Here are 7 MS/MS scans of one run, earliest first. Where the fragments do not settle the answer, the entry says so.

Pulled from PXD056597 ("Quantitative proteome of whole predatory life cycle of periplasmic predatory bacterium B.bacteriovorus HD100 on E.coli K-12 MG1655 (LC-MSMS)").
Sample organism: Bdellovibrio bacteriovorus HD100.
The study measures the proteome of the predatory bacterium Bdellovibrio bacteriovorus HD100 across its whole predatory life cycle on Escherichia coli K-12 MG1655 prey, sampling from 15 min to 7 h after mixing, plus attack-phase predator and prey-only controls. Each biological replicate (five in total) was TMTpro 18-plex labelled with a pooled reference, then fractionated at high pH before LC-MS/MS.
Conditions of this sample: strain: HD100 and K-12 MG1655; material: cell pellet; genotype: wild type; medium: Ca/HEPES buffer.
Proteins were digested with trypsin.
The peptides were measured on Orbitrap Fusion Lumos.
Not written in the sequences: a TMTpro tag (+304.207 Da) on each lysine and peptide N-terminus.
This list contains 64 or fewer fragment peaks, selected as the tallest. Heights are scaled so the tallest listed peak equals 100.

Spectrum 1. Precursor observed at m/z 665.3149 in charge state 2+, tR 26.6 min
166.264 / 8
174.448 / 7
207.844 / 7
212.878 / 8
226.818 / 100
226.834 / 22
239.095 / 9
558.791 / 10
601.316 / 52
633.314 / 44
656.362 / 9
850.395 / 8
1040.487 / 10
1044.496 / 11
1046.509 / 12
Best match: unknown

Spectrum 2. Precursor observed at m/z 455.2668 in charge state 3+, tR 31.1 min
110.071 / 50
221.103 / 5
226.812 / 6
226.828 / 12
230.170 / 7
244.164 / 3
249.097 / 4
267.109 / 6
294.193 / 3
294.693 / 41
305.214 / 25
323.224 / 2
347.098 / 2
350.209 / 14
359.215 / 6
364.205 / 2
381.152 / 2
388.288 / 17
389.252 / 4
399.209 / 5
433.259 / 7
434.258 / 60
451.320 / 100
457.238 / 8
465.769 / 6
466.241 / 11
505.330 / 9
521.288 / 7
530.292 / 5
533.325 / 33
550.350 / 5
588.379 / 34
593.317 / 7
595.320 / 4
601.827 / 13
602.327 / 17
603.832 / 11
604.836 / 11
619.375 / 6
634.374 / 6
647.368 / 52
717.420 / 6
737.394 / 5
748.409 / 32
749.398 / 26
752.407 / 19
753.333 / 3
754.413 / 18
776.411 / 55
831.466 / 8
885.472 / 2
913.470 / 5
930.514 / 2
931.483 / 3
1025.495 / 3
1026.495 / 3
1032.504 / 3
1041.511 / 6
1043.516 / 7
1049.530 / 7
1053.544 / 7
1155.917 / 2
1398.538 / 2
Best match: no reliable match

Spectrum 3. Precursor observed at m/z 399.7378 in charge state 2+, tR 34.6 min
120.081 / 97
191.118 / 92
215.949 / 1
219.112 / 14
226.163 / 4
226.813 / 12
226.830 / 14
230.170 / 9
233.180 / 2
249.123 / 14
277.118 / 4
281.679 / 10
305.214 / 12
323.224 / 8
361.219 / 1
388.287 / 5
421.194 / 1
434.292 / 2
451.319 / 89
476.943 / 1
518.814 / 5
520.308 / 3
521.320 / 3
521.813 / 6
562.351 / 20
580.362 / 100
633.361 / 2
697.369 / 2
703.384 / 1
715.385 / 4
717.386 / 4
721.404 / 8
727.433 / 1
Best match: none found

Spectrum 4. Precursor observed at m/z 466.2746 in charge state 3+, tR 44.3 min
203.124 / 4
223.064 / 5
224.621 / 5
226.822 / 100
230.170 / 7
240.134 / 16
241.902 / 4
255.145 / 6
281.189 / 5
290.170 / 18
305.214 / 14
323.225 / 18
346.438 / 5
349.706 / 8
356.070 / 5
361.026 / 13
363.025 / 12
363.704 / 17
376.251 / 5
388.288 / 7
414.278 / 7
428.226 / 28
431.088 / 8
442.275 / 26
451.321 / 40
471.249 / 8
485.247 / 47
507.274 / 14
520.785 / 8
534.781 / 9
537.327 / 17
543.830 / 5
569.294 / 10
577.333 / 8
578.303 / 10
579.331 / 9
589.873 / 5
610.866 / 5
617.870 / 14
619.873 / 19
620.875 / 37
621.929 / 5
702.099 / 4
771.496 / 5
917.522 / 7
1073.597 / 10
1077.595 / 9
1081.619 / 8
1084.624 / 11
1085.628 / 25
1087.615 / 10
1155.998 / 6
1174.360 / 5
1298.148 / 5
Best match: unidentified

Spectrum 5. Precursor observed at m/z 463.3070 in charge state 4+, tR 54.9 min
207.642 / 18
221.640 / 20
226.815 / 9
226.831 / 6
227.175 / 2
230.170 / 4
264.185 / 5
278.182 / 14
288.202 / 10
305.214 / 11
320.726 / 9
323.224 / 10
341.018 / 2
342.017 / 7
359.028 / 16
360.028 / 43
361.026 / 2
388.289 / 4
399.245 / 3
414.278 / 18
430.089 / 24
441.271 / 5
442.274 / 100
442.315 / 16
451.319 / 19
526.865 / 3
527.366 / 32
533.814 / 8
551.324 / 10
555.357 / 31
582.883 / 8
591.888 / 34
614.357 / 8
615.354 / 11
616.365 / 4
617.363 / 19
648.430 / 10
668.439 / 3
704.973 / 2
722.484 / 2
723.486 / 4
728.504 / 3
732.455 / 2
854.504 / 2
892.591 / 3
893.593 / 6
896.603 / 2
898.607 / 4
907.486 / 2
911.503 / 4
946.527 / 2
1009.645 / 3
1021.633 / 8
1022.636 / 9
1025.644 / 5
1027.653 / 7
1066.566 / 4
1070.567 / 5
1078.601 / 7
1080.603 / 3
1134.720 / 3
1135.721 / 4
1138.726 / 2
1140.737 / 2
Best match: HILEGLKK [fair, 70%] or HLIEGIKK [speculative, 20%]
The I/L forms fit the peaks equally well.
Annotation, assuming the first:
207.642 / 18 [none]
221.640 / 20 [b1²⁺]
226.815 / 9 [none]
226.831 / 6 [none]
227.175 / 2 [int(IL)]
230.170 / 4 [none]
264.185 / 5 [none]
278.182 / 14 [b2²⁺]
288.202 / 10 [none]
305.214 / 11 [whole tag]
320.726 / 9 [none]
323.224 / 10 [none]
341.018 / 2 [none]
342.017 / 7 [none]
359.028 / 16 [none]
360.028 / 43 [none]
361.026 / 2 [none]
388.289 / 4 [none]
399.245 / 3 [b4²⁺]
414.278 / 18 [a1]
430.089 / 24 [none]
441.271 / 5 [none]
442.274 / 100 [b1]
442.315 / 16 [y2²⁺]
451.319 / 19 [y1]
526.865 / 3 [none]
527.366 / 32 [y4²⁺]
533.814 / 8 [none]
551.324 / 10 [none]
555.357 / 31 [b2]
582.883 / 8 [y5-H2O²⁺]
591.888 / 34 [y5²⁺]
614.357 / 8 [none]
615.354 / 11 [none]
616.365 / 4 [none]
617.363 / 19 [none]
648.430 / 10 [y6²⁺]
668.439 / 3 [b3]
704.973 / 2 [y7²⁺]
722.484 / 2 [none]
723.486 / 4 [none]
728.504 / 3 [none]
732.455 / 2 [int(EGLK)]
854.504 / 2 [b5]
892.591 / 3 [none]
893.593 / 6 [none]
896.603 / 2 [none]
898.607 / 4 [none]
907.486 / 2 [none]
911.503 / 4 [none]
946.527 / 2 [none]
1009.645 / 3 [none]
1021.633 / 8 [none]
1022.636 / 9 [none]
1025.644 / 5 [none]
1027.653 / 7 [none]
1066.566 / 4 [none]
1070.567 / 5 [none]
1078.601 / 7 [none]
1080.603 / 3 [none]
1134.720 / 3 [none]
1135.721 / 4 [none]
1138.726 / 2 [none]
1140.737 / 2 [none]

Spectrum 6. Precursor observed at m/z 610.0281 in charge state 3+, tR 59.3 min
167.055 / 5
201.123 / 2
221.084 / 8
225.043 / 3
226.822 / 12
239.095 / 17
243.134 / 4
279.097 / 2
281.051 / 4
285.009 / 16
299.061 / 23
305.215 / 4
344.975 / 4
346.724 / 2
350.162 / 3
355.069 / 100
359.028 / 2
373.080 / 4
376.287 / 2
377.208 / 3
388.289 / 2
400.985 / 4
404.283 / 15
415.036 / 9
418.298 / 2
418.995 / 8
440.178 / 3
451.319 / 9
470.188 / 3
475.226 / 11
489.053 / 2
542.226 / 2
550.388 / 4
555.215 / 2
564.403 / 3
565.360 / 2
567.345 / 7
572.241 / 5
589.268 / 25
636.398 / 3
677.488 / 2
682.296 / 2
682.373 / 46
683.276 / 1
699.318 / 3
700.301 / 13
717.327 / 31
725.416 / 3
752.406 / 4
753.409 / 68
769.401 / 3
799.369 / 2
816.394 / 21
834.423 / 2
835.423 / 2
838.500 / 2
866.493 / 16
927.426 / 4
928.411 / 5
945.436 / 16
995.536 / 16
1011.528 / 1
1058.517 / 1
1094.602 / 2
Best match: no reliable match

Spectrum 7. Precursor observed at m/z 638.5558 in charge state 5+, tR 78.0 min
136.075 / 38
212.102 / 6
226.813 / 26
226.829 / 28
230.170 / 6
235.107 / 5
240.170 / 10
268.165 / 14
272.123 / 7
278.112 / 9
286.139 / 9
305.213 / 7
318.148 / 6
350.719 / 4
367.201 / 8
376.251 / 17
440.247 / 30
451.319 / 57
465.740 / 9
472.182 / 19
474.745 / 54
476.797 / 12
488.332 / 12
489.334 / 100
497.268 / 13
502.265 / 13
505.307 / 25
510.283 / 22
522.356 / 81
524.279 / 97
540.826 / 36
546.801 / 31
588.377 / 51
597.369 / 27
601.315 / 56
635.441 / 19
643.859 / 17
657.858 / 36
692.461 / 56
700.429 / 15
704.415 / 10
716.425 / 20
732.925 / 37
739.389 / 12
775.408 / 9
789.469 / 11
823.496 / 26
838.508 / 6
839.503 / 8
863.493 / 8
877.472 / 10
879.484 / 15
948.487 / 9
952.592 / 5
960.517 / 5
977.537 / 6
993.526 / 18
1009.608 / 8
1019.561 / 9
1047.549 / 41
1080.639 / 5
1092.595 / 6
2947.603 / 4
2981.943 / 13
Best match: no reliable match
Seems to contain ions of: AIPNYNVM(ox)GLAK, 3+, precursor 639.04. Ions: 451.319 y1, 489.334 b2, 522.356 y2, 635.441 y3, 692.461 y4, 700.429 b4, 839.503 y5, 863.493 b5, 977.537 b6